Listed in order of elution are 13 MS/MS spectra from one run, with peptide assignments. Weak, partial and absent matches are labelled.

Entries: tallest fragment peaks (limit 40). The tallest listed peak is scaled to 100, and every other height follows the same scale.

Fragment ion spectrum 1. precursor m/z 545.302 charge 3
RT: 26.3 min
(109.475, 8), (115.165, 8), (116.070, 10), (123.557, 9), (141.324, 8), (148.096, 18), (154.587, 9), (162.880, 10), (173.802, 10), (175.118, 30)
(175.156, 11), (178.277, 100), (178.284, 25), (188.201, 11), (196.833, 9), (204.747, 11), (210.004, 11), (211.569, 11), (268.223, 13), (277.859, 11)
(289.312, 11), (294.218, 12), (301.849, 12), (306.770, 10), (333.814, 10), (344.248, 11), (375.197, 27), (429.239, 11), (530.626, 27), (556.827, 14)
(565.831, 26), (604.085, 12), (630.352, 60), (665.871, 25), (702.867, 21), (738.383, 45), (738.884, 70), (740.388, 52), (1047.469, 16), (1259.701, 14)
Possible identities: {"(+229.16)-K(+229.16)GAGEAGTEAER": "about even"}
Matched peaks: 175.118: y1; 294.218: b1²⁺; 375.197: y3; 556.827: b8-H2O²⁺; 565.831: b8²⁺; 630.352: b9²⁺; 665.871: b10²⁺; 1047.469: y11; 1259.701: b9

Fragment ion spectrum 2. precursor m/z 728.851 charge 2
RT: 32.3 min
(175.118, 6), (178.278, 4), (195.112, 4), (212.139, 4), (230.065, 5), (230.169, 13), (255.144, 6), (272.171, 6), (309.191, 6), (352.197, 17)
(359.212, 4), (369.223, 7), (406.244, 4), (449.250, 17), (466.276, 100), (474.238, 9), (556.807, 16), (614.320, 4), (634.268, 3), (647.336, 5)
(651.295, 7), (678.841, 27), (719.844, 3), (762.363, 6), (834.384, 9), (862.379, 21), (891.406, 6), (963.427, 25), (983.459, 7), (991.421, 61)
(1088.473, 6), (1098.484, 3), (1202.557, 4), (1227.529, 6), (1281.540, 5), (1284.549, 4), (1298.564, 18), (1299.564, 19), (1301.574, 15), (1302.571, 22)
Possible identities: {"(+229.16)-EDC(+57.02)K(+100.02)EPPPR": "highly likely"}
Mods: a TMT 6/10/11-plex tag on the N-terminus, carbamidomethylation on C3 and succinylation on K4 | Bonds covered: 8 of 8 | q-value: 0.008
Matched peaks: 175.118: y1; 195.112: internal PP; 230.169: whole tag; 255.144: y2-NH3; 272.171: y2; 352.197: y3-NH3; 359.212: b1; 369.223: y3; 449.250: y4-NH3; 466.276: y4; 474.238: b2; 634.268: b3; 719.844: p-H2O²⁺; 834.384: a4; 862.379: b4; 963.427: a5; 983.459: y7; 991.421: b5; 1088.473: b6; 1098.484: y8

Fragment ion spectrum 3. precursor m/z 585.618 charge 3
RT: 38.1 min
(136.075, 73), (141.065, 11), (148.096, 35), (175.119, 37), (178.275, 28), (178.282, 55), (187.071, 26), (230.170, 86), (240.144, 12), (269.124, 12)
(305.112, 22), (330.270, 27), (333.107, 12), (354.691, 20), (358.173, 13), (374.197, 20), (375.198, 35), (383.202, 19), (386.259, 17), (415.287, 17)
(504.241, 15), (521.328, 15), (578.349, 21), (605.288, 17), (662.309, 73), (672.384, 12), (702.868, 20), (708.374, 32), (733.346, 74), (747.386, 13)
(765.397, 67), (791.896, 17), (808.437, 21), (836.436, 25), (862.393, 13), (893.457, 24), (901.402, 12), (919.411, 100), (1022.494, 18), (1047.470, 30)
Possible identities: {"(+229.16)-SYK(+100.02)GAGEAGTEAER": "highly likely"}
Mods: a TMT 6/10/11-plex tag on the N-terminus and succinylation on K3 | Bonds covered: 10 of 13 | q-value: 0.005
Matched peaks: 136.075: imm(Y); 175.119: y1; 187.071: internal GE; 230.170: whole tag; 354.691: b3²⁺; 358.173: y3-NH3; 374.197: b4-H2O²⁺; 375.198: y3; 383.202: b4²⁺; 504.241: y4; 605.288: y5; 662.309: y6; 708.374: b3; 733.346: y7; 747.386: b4-H2O; 765.397: b4; 808.437: a5; 836.436: b5; 862.393: y8; 893.457: b6; 901.402: y9-H2O; 919.411: y9; 1022.494: b7; 1047.470: y11

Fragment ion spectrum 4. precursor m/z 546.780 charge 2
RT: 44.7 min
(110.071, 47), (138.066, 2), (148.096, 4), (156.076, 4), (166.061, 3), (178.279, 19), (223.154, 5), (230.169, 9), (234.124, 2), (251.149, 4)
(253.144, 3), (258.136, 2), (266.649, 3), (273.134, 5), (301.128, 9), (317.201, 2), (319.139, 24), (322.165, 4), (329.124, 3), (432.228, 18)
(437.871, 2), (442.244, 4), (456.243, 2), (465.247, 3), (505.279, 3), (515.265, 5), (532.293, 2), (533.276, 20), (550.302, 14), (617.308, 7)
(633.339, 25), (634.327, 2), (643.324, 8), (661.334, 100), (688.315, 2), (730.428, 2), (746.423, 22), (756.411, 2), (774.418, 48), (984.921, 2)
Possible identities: {"(+229.16)-SDTQLHY": "highly likely"}
Mods: a TMT 6/10/11-plex tag on the N-terminus | Bonds covered: 6 of 6 | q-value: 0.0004
Matched peaks: 110.071: imm(H); 223.154: internal LH-CO; 230.169: whole tag; 251.149: internal LH; 301.128: y2-H2O; 317.201: b1; 319.139: y2; 322.165: y5-H2O²⁺; 432.228: b2; 456.243: b6²⁺; 505.279: a3; 515.265: b3-H2O; 533.276: b3; 633.339: a4; 643.324: b4-H2O; 661.334: b4; 746.423: a5; 756.411: b5-H2O; 774.418: b5

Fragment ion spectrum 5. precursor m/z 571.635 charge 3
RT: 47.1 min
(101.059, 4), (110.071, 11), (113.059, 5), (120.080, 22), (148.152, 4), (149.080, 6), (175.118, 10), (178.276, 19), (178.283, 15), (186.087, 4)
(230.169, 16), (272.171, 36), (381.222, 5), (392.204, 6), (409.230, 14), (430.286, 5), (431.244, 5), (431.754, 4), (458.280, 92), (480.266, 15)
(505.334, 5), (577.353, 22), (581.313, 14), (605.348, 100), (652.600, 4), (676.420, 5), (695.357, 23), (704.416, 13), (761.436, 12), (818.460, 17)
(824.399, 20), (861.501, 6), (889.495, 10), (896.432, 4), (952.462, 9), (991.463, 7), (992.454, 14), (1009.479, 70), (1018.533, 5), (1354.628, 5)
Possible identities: {"(+229.16)-K(+100.02)FVGGAENTAHPR": "highly likely"}
Mods: a TMT 6/10/11-plex tag on the N-terminus and succinylation on K1 | Bonds covered: 12 of 12 | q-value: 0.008
Matched peaks: 110.071: imm(H); 120.080: imm(F); 175.118: y1; 186.087: internal GGA; 230.169: whole tag; 272.171: y2; 381.222: b4²⁺; 392.204: y3-NH3; 409.230: y3; 430.286: a1; 458.280: b1; 480.266: y4; 577.353: a2; 581.313: y5; 605.348: b2; 676.420: a3; 695.357: y6; 704.416: b3; 761.436: b4; 818.460: b5; 824.399: y7; 861.501: a6; 889.495: b6; 952.462: y9; 991.463: y10-H2O; 992.454: y10-NH3; 1009.479: y10; 1018.533: b7

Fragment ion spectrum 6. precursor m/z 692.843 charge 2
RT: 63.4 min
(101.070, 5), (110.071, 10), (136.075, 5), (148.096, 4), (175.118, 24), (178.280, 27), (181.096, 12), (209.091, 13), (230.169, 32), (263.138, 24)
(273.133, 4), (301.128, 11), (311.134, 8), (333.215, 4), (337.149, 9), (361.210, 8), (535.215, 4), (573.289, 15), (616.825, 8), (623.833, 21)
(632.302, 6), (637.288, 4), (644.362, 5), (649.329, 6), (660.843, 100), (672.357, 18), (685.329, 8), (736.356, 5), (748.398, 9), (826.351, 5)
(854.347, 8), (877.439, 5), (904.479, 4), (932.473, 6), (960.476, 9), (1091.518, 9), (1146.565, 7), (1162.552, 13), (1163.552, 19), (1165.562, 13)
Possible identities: {"(+229.16)-MM(+15.99)EVPYVDR": "highly likely"}
Mods: a TMT 6/10/11-plex tag on the N-terminus and oxidation on M2 | Bonds covered: 5 of 8 | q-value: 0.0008
Matched peaks: 136.075: imm(Y); 175.118: y1; 230.169: whole tag; 333.215: a1; 361.210: b1; 573.289: b3-CH4SO; 632.302: y5-NH3; 637.288: b3; 649.329: y5; 660.843: p-CH4SO²⁺; 672.357: b4-CH4SO; 736.356: b4; 748.398: y6; 877.439: y7; 932.473: b6-CH4SO; 960.476: y8-CH4SO; 1146.565: b8-CH4SO

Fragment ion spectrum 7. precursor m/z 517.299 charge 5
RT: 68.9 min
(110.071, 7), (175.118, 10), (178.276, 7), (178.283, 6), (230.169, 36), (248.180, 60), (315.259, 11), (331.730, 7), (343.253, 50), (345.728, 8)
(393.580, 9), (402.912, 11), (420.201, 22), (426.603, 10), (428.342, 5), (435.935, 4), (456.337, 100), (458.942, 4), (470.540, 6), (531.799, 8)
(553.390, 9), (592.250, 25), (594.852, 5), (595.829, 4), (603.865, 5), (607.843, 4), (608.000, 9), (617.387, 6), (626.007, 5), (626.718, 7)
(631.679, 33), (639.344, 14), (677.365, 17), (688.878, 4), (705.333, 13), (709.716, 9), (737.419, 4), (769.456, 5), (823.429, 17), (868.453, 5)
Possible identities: {"(+229.16)-ARLLPHASEVSQK(+229.16)IGDNMR as its M+2 isotope": "highly likely"}
Mods: a TMT 6/10/11-plex tag on the N-terminus and a TMT 6/10/11-plex tag on K13 | Bonds covered: 8 of 18
Matched peaks: 110.071: imm(H); 175.118: y1; 230.169: whole tag; 420.201: y3; 531.799: y7²⁺; 592.250: y5; 595.829: y8²⁺; 639.344: y9²⁺; 688.878: y10²⁺; 705.333: y6; 823.429: y13-H2O²⁺

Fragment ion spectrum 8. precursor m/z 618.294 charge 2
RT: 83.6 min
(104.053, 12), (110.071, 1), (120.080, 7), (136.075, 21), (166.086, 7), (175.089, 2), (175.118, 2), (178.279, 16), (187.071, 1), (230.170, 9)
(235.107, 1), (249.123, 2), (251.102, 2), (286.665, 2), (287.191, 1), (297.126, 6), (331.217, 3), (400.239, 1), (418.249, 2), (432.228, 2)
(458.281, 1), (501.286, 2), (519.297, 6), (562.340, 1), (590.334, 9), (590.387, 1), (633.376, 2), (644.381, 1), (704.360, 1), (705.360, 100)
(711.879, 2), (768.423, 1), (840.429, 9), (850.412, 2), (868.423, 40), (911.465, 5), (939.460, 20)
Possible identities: {"(+229.16)-TSTADYAMF": "almost certain"}
Mods: a TMT 6/10/11-plex tag on the N-terminus | Bonds covered: 8 of 8 | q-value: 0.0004
Matched peaks: 104.053: imm(M); 120.080: imm(F); 136.075: imm(Y); 166.086: y1; 187.071: internal AD; 230.170: whole tag; 235.107: internal YA; 297.126: y2; 331.217: b1; 400.239: b2-H2O; 418.249: b2; 501.286: b3-H2O; 519.297: b3; 562.340: a4; 590.334: b4; 705.360: b5; 840.429: a6; 850.412: b6-H2O; 868.423: b6; 911.465: a7; 939.460: b7

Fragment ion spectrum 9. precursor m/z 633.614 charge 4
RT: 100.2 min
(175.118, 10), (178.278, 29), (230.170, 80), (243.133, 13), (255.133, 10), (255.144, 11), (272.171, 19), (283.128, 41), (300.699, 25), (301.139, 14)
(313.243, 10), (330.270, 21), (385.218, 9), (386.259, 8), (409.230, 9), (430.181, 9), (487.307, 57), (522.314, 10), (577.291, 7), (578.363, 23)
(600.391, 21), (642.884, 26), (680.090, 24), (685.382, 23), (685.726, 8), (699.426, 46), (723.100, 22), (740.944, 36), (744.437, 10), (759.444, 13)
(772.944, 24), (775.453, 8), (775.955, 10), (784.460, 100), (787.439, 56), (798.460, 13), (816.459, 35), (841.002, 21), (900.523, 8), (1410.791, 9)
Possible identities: {"(+229.16)-SIEK(+100.02)ISM(+15.99)LEK(+229.16)IYIHPR": "highly likely"}
Mods: a TMT 6/10/11-plex tag on the N-terminus, succinylation on K4, oxidation on M7 and a TMT 6/10/11-plex tag on K10 | Bonds covered: 12 of 15 | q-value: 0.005
Matched peaks: 175.118: y1; 230.170: whole tag; 255.144: y2-NH3; 272.171: y2; 385.218: b4-H2O²⁺; 409.230: y3; 522.314: y4; 578.363: y7²⁺; 600.391: internal LEK(+229.16); 642.884: y8²⁺; 685.382: y5; 699.426: y9²⁺; 740.944: y10-CH4SO²⁺; 759.444: a4; 772.944: y10²⁺; 784.460: y11-CH4SO²⁺; 787.439: b4; 798.460: y6; 816.459: y11²⁺; 900.523: b5

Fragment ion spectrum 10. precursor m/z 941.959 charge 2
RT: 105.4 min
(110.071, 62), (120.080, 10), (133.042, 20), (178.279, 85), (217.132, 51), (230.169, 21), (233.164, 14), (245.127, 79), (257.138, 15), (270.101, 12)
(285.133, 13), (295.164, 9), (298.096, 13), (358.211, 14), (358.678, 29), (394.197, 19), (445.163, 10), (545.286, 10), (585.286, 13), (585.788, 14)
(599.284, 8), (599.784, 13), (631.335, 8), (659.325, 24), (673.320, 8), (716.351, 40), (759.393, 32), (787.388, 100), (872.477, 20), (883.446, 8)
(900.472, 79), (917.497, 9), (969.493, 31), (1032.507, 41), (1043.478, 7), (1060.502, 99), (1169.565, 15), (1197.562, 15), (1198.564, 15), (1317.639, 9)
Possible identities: {"(+229.16)-GGNSNGALC(+57.02)HFPFLY": "almost certain"}
Mods: a TMT 6/10/11-plex tag on the N-terminus and carbamidomethylation on C9 | Bonds covered: 8 of 14 | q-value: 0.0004
Matched peaks: 110.071: imm(H); 120.080: imm(F); 133.042: imm(C(cam)); 217.132: internal FP-CO; 230.169: whole tag; 245.127: internal FP; 257.138: internal HF-CO; 270.101: internal C(+57.02)H-CO; 285.133: internal HF; 295.164: y2; 298.096: internal C(+57.02)H; 358.211: internal PFL; 445.163: internal C(+57.02)HF; 545.286: b4; 599.284: b10²⁺; 631.335: a5; 659.325: b5; 716.351: b6; 759.393: a7; 787.388: b7; 872.477: a8; 883.446: b8-NH3; 900.472: b8; 1032.507: a9; 1043.478: b9-NH3; 1060.502: b9; 1169.565: a10; 1197.562: b10; 1198.564: b10 13C

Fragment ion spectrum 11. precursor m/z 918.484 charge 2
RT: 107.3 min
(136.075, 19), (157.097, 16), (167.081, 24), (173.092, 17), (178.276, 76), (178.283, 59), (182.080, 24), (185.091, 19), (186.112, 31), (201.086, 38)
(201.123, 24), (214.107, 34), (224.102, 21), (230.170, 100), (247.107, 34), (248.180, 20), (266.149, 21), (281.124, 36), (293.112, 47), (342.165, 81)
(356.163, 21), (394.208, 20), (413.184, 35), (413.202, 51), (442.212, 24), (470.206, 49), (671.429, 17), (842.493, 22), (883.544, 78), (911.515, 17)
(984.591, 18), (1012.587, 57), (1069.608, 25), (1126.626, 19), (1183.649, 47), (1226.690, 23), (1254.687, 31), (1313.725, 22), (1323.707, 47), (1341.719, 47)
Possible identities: {"(+229.16)-LQALK(+100.02)EGGGASLAEY": "highly likely"}
Mods: a TMT 6/10/11-plex tag on the N-terminus and succinylation on K5 | Bonds covered: 8 of 14
Matched peaks: 136.075: imm(Y); 182.080: y1; 230.170: whole tag; 293.112: y2-H2O; 883.544: b5; 984.591: a6; 1012.587: b6; 1069.608: b7; 1126.626: b8; 1183.649: b9; 1226.690: a10; 1254.687: b10; 1313.725: a11; 1323.707: b11-H2O; 1341.719: b11

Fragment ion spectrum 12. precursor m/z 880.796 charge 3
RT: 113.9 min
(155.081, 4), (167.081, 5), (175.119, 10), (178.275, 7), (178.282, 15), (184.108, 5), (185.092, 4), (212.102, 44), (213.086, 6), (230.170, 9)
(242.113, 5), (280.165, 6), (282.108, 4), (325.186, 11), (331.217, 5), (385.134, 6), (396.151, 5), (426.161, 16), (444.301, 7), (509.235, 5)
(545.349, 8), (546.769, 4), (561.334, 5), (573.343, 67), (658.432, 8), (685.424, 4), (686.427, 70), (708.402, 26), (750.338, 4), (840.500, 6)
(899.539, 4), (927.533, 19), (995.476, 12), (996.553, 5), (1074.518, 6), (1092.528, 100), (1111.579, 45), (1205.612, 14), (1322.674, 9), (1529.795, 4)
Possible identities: {"(+229.16)-TLEIPGSS(-18.01)DPNIIPDGDFSSLVR": "more likely than not", "(+229.16)-TLEIPGSSD(-18.01)PNIIPDGDFSSLVR": "less likely"}
Positional isomers that this scan does not fully resolve.
Matched peaks under the best match: 155.081: internal PG; 175.119: y1; 184.108: internal PN-CO; 185.092: internal DP-CO; 212.102: internal PN; 213.086: internal DP; 230.170: whole tag; 242.113: internal PGS; 282.108: internal S(-18.01)DP; 325.186: internal PNI; 331.217: b1; 385.134: internal PDGD; 396.151: internal S(-18.01)DPN; 426.161: internal PGSS(-18.01)D; 444.301: b2; 545.349: a3; 546.769: y10²⁺; 561.334: y5; 573.343: b3; 658.432: a4; 686.427: b4; 708.402: y6; 840.500: b6; 899.539: a7; 927.533: b7; 995.476: y9; 996.553: b8; 1074.518: y10-H2O; 1092.528: y10; 1111.579: b9; 1205.612: y11; 1322.674: b11; 1529.795: y14

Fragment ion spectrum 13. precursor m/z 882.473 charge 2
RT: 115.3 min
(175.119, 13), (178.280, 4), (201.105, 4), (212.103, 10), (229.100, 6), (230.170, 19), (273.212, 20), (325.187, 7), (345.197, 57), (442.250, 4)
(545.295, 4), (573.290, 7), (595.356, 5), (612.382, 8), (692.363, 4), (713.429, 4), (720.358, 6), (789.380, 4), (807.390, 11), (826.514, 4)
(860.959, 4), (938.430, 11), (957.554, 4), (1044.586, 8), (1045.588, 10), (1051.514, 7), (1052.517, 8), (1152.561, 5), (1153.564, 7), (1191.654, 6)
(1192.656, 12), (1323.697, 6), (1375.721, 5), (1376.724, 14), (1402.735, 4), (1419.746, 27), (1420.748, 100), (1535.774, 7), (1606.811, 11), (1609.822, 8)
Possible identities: {"(+229.16)-DPMFSMITPNILR": "almost certain"}
Mods: a TMT 6/10/11-plex tag on the N-terminus | Bonds covered: 9 of 12 | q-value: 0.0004
Matched peaks: 175.119: y1; 201.105: internal PM-CO; 212.103: internal PN; 229.100: internal PM; 230.170: whole tag; 325.187: internal PNI; 345.197: b1; 442.250: b2; 545.295: a3; 573.290: b3; 595.356: y5-NH3; 612.382: y5; 692.363: a4; 713.429: y6; 720.358: b4; 789.380: b5-H2O; 807.390: b5; 826.514: y7; 938.430: b6; 957.554: y8; 1044.586: y9; 1045.588: y9 13C; 1051.514: b7; 1052.517: b7 13C; 1152.561: b8; 1153.564: b8 13C; 1191.654: y10; 1419.746: y12

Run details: The study covers Canis lupus familiaris and Angiostrongylus vasorum. Recorded for this sample: material: plasma (citrate); health: healthy; tmt channels: Angiostrongylus vasorum ESP-treated and PBS control, 5 dogs each; extract: post-polymer N-terminal peptides (TAILS). Peptides were produced with trypsin as the protease. Acquisition details: instrument Orbitrap Fusion Lumos, fragmentation HCD.